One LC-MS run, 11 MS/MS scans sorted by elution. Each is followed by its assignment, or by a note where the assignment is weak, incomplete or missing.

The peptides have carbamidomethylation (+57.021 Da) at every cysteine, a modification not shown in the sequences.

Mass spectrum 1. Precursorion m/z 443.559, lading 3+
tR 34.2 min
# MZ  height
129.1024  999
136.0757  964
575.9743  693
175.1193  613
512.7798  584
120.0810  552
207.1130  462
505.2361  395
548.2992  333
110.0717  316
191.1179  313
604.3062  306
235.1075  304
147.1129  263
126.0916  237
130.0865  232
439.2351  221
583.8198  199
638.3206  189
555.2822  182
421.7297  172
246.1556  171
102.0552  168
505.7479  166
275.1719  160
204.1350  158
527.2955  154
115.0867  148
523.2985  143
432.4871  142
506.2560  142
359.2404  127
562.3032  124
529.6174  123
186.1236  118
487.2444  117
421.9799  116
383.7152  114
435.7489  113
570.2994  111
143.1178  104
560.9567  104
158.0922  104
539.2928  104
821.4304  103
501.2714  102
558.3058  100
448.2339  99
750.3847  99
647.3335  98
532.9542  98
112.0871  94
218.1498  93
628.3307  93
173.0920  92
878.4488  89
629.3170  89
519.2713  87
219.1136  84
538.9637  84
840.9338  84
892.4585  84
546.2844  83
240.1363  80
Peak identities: y1 (175.1193) | y4 (523.2985) | y5 (638.3206) | y6^2 (383.7152) | y7^2 (448.2339) | y8^2 (505.7479) | y9^2 (555.2822) | b2 (219.1136) | y1-NH3 (158.0922) | y7-NH3 (878.4488) | y7-H2O^2 (439.2351) | y9-H2O^2 (546.2844) | a2 (191.1179) | Imm-E (102.0552) | Imm-R-NH3 (112.0871) | Imm-F (120.0810) | Imm-Y (136.0757)
Proposed peptides:
  AFVDEKDGKYR selected as M+1 (99%)
Monoisotopic mass: 1326.6568 Da
From protein: RING-type E3 ubiquitin transferase (DPMN_004161, A0A9D4MPV5)
Measured neutral mass: 1327.655 Da (M+1 peak)

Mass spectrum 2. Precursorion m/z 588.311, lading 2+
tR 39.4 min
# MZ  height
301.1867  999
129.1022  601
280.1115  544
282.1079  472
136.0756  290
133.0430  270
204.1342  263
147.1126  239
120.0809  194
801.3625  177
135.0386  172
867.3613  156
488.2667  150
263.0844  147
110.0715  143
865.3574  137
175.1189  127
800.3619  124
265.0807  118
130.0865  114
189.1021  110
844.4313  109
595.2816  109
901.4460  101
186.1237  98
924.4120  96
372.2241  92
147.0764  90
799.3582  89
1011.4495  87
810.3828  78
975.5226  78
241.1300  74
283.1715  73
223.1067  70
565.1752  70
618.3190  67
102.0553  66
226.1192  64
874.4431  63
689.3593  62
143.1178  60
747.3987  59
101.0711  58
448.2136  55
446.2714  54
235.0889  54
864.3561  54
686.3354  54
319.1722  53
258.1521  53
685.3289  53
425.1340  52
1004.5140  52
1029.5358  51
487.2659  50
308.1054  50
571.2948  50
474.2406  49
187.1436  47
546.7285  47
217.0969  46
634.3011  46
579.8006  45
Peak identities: -
Proposed peptides: no peptide assigned
Measured neutral mass: 1174.607 Da

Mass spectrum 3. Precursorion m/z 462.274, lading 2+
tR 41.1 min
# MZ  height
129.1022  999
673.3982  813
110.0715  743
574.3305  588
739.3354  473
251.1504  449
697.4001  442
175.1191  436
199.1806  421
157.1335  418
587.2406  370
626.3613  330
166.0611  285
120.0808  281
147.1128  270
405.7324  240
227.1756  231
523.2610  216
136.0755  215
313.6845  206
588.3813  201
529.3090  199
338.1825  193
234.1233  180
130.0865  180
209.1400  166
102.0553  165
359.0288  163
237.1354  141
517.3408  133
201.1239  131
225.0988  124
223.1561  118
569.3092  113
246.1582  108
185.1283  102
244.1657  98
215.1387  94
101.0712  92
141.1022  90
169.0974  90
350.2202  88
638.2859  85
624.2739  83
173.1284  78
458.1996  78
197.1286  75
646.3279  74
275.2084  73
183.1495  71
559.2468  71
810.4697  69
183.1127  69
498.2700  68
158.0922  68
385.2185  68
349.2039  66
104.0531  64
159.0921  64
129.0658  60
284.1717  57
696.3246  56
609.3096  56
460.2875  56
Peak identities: y1 (175.1191) | y2 (246.1582) | y5 (574.3305) | y6 (673.3982) | y7^2 (405.7324) | b2 (251.1504) | b3 (350.2202) | y1-NH3 (158.0922) | a2 (223.1561) | int HVT (338.1825) | Imm-H (110.0715)
Proposed peptides:
  IHVTINAR (98%)
Monoisotopic mass: 922.5348 Da
From protein: Drebrin-like protein (DPMN_098382, A0A9D4R6M6)
Measured neutral mass: 922.533 Da

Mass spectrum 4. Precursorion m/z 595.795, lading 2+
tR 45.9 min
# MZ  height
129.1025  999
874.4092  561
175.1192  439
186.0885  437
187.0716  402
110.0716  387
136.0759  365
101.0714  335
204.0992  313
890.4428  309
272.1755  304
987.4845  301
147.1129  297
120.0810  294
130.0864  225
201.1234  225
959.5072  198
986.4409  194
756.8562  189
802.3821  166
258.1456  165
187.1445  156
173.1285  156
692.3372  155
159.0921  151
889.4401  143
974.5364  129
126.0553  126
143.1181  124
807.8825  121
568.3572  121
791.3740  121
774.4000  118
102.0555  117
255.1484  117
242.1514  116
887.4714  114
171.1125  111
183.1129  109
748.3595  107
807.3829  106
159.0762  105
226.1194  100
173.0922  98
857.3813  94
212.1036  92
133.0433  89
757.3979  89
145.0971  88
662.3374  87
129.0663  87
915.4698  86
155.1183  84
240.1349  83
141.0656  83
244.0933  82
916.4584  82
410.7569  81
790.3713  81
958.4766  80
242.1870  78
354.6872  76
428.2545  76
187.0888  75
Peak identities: y2 (204.0992) | b2 (242.1870) | b4 (428.2545) | b8 (874.4092) | b9 (987.4845) | y2-H2O (186.0885) | y2-NH3 (187.0716) | b8-NH3 (857.3813) | a9 (959.5072) | Imm-Q (101.0714) | Imm-C(cam) (133.0433)
Proposed peptides:
  KLADQCTGLQG (75%)
Measured neutral mass: 1189.575 Da

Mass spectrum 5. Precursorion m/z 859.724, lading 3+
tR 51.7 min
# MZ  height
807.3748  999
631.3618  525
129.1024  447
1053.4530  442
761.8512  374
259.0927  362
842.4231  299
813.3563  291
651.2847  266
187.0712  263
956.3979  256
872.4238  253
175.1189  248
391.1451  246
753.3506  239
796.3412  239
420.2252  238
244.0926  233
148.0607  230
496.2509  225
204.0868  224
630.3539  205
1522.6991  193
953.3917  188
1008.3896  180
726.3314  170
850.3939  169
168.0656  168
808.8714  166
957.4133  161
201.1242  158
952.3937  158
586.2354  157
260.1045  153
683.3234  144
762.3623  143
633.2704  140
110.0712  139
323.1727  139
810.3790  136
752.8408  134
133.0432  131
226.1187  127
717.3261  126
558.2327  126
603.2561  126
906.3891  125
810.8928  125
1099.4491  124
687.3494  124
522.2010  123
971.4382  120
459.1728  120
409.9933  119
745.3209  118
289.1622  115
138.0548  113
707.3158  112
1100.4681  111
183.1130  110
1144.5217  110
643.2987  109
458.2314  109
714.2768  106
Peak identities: y1 (148.0607) | y4 (391.1451) | y10 (956.3979) | y11 (1053.4530) | b6 (687.3494) | b8 (872.4238) | b15^2 (726.3314) | b16 (1522.6991) | b16^2 (761.8512) | b17^2 (810.3790) | y2-H2O (259.0927) | b15-H2O^2 (717.3261) | b16-H2O^2 (752.8408) | b16-NH3^2 (753.3506) | b18-NH3^2 (850.3939) | int GGE (244.0926) | int PPQ (323.1727) | int PPPQ (420.2252) | Imm-H (110.0712)
Proposed peptides:
  KQMDALNAPSGGGHSAPPPQGGEGGEE selected as M+2 (90%)
Monoisotopic mass: 2574.1405 Da
Measured neutral mass: 2576.150 Da (M+2 peak)

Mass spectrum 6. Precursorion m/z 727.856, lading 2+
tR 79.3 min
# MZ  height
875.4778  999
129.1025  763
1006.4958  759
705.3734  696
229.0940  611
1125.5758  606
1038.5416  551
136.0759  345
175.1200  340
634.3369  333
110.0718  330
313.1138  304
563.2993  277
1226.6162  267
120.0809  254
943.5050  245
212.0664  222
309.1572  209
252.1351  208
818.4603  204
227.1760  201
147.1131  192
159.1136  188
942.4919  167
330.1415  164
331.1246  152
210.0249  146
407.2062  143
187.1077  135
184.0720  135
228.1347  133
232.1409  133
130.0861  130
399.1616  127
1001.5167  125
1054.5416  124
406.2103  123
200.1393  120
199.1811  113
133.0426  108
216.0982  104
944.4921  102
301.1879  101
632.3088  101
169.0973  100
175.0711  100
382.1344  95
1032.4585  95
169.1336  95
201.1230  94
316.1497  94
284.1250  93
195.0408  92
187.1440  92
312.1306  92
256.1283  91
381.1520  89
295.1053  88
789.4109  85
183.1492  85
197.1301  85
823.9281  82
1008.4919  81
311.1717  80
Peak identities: y1 (175.1200) | y3 (407.2062) | y5 (563.2993) | y6 (634.3369) | y7 (705.3734) | y8 (818.4603) | y9 (875.4778) | y10 (1038.5416) | y11 (1125.5758) | y12 (1226.6162) | b2 (229.0940) | b3 (330.1415) | b2-NH3 (212.0664) | b3-H2O (312.1306) | b3-NH3 (313.1138) | b4-H2O (399.1616) | int NT (216.0982) | int AGV (228.1347) | Imm-Y (136.0759)
Proposed peptides:
  NNTSYGLAAGVMTR (99%)
Monoisotopic mass: 1453.6984 Da
Measured neutral mass: 1453.697 Da

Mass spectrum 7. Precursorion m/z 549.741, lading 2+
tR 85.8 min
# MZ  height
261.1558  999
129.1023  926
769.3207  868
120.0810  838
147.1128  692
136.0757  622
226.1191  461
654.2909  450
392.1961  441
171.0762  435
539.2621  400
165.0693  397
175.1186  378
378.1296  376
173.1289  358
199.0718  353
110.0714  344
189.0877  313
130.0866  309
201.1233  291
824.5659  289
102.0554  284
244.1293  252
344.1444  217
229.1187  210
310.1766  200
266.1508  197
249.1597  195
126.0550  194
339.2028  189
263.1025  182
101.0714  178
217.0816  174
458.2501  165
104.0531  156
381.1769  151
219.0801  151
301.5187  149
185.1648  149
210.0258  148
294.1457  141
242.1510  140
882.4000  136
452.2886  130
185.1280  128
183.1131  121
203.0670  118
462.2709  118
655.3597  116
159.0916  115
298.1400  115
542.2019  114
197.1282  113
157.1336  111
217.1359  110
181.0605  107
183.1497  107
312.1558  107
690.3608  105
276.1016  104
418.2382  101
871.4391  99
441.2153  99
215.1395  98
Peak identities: y1 (147.1128) | y2 (261.1558) | y3 (392.1961) | y4 (539.2621) | y5 (654.2909) | y6 (769.3207) | y7 (882.4000) | b2 (217.0816) | y1-H2O (129.1023) | y1-NH3 (130.0866) | y2-NH3 (244.1293) | b2-H2O (199.0718) | b3-H2O (312.1558) | a1 (102.0554) | a2 (189.0877) | int SL-CO (173.1289) | int SL-H2O (183.1131) | int SL (201.1233) | int LD (229.1187) | int DF (263.1025) | int LDD (344.1444) | int DDF (378.1296) | Imm-M (104.0531) | Imm-F (120.0810)
Proposed peptides:
  ESLDDFMNK (99%)
Monoisotopic mass: 1097.4699 Da
From protein: Carboxypeptidase (DPMN_025958, A0A9D4RDT1)
Measured neutral mass: 1097.467 Da

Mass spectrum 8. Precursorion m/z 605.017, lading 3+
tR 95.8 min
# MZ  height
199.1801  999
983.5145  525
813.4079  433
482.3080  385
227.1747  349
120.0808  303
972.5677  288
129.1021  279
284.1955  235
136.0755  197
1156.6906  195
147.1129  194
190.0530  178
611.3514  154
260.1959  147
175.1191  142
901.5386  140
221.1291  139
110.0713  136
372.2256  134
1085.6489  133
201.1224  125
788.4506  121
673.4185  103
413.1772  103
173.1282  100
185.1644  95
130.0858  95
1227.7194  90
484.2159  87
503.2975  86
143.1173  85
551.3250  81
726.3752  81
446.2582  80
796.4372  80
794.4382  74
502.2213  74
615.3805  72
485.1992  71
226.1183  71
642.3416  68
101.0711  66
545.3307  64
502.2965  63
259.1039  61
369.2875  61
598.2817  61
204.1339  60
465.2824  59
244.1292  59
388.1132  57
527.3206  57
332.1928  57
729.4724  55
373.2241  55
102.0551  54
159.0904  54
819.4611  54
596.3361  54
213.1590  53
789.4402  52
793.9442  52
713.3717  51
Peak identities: y1 (147.1129) | y2 (260.1959) | y4 (446.2582) | y5 (545.3307) | y6 (673.4185) | y7 (788.4506) | y8 (901.5386) | y9 (972.5677) | y10 (1085.6489) | y11 (1156.6906) | y12 (1227.7194) | y16^2 (793.9442) | b2 (227.1747) | y1-H2O (129.1021) | y1-NH3 (130.0858) | y5-H2O (527.3206) | a2 (199.1801) | int TAA-H2O (226.1183) | int TAA (244.1292) | int SGN (259.1039) | Imm-E (102.0551)
Proposed peptides:
  ILSGNTAAIALDKVGEIK (99%)
Monoisotopic mass: 1812.0357 Da
From protein: 15-oxoprostaglandin 13-reductase (DPMN_053644, A0A9D4CP60)
Measured neutral mass: 1812.029 Da

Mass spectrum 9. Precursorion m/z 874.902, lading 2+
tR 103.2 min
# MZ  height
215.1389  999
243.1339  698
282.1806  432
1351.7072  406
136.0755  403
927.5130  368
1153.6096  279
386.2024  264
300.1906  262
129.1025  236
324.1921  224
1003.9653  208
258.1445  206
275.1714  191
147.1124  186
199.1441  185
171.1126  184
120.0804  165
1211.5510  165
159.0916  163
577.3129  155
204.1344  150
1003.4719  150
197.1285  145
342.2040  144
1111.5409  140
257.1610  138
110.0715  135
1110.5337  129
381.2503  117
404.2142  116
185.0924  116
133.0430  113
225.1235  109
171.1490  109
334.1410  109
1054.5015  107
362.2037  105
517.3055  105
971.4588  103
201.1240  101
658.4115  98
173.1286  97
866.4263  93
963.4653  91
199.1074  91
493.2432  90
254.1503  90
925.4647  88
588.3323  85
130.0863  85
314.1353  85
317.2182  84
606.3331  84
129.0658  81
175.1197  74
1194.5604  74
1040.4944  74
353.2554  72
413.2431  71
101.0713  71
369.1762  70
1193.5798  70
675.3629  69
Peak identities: y1 (147.1124) | y2 (275.1714) | y3 (362.2037) | y4 (493.2432) | y5 (606.3331) | y8 (925.4647) | y9 (1040.4944) | y11 (1211.5510) | y1-H2O (129.1025) | y1-NH3 (130.0863) | y2-H2O (257.1610) | y2-NH3 (258.1445) | y11-H2O (1193.5798) | y11-NH3 (1194.5604) | b3-H2O (334.1410) | Imm-Q (101.0713) | Imm-Y (136.0755) | Imm-W (159.0916)
Proposed peptides:
  STYWGNDGYVLMSQK (99%)
Monoisotopic mass: 1747.7876 Da
From protein: Counting factor associated protein D (DPMN_137614, A0A9D4JHU1)
Measured neutral mass: 1747.789 Da

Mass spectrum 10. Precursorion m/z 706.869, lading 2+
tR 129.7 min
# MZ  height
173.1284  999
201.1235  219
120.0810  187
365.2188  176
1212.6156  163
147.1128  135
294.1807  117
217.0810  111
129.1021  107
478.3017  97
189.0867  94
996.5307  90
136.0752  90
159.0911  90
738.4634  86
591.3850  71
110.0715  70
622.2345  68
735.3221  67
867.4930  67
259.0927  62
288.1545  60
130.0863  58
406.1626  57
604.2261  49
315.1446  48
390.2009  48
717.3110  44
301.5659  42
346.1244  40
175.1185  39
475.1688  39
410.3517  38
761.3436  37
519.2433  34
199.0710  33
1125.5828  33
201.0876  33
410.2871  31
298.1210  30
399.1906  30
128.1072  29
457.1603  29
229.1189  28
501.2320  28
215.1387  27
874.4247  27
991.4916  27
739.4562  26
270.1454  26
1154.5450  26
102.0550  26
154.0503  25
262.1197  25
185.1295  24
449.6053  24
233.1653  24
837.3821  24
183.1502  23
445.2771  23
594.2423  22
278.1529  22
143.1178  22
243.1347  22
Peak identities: -
Proposed peptides: no reliable match
Measured neutral mass: 1411.723 Da

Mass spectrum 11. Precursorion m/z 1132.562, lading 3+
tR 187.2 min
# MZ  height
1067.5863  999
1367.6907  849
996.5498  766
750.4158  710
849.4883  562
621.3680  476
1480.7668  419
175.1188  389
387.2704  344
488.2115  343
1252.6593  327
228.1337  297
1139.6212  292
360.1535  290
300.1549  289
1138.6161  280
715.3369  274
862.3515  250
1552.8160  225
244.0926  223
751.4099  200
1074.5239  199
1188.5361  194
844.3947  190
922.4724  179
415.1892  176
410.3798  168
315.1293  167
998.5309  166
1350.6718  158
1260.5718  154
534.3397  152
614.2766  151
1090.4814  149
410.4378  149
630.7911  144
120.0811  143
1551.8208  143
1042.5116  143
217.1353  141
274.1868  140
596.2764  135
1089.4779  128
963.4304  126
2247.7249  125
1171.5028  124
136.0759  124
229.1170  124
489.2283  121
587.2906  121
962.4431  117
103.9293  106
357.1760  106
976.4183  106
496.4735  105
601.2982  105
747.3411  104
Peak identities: y1 (175.1188) | y2 (274.1868) | y3 (387.2704) | y4 (534.3397) | y5 (621.3680) | y6 (750.4158) | y7 (849.4883) | y8 (996.5498) | y9 (1067.5863) | y10 (1138.6161) | y11 (1252.6593) | y12 (1367.6907) | y13 (1480.7668) | y14 (1551.8208) | b2 (228.1337) | b5 (587.2906) | b6 (715.3369) | b10 (1089.4779) | b11 (1188.5361) | y12-NH3 (1350.6718) | int ID (229.1170) | int DQ (244.0926) | int IDA (300.1549) | int DQA (315.1293) | int LDQ (357.1760) | int PFD (360.1535) | int PFDQ (488.2115) | Imm-F (120.0811) | b10 iso1 (1090.4814) | y10 iso1 (1139.6212) | y14 iso1 (1552.8160)
Proposed peptides:
  INPFDQSATDVIDALDQAIDNAAFVESFLVR selected as M+1 (90%)
  INPFDQSATDVIDALDQ[Deamidated]AIDNAAFVESFLVR (10%)
Either deamidation, or the instrument picked a heavier isotope.
Monoisotopic mass: 3393.6729 Da
From protein: DCC-interacting protein 13-alpha (DPMN_121040, A0A9D4JP55)
Measured neutral mass: 3394.664 Da (M+1 peak)

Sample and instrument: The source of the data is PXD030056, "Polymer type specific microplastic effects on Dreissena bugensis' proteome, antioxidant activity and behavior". Sample from Dreissena rostriformis bugensis. Digestive gland lysed in urea/thiourea/CHAPS buffer, sonicated, reduced, alkylated and trypsin-digested in solution; nano-LC on PepMap C18 (50 cm) with 170 min gradient; Q Exactive HF-X data-dependent acquisition, top 15. Sample conditions: material: digestive gland. Proteins were digested with trypsin. Acquired on Q Exactive HF-X.